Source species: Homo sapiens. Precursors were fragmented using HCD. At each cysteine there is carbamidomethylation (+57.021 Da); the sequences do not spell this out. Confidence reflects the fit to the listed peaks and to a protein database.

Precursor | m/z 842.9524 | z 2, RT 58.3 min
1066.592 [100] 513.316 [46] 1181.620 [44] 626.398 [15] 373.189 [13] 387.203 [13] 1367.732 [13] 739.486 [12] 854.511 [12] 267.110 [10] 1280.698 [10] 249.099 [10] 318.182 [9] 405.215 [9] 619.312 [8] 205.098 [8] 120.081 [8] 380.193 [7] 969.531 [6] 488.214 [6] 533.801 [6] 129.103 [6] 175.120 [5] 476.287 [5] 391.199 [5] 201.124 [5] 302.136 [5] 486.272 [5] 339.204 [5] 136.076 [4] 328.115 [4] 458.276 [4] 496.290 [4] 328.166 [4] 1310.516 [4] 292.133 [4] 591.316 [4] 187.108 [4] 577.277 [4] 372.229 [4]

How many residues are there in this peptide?
16 residues in total.

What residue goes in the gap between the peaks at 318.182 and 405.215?
It works out to 87.033, which fits serine (S) (residue mass 87.032).

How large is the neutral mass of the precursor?
1683.890 Da; that is (m/z − 1.00728) times 2.

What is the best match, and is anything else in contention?
FGISVDPDDILPGALR, secure

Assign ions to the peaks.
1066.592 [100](y10) 513.316 [46](y5) 1181.620 [44](y11) 626.398 [15](y6) 373.189 [13](unknown) 387.203 [13](b4-H2O) 1367.732 [13](y13) 739.486 [12](y7) 854.511 [12](y8) 267.110 [10](unknown) 1280.698 [10](y12) 249.099 [10](unknown) 318.182 [9](b3) 405.215 [9](b4) 619.312 [8](b6) 205.098 [8](b2) 120.081 [8](immonium F) 380.193 [7](unknown) 969.531 [6](y9) 488.214 [6](unknown) 533.801 [6](y10++) 129.103 [6](unknown) 175.120 [5](y1) 476.287 [5](unknown) 391.199 [5](unknown) 201.124 [5](int(IS)) 302.136 [5](int(SVD)) 486.272 [5](b5-H2O) 339.204 [5](int(LPGA)) 136.076 [4](unknown) 328.115 [4](int(DPD)) 458.276 [4](unknown) 496.290 [4](y5-NH3) 328.166 [4](unknown) 1310.516 [4](unknown) 292.133 [4](unknown) 591.316 [4](y11++) 187.108 [4](int(SV)) 577.277 [4](unknown) 372.229 [4](unknown)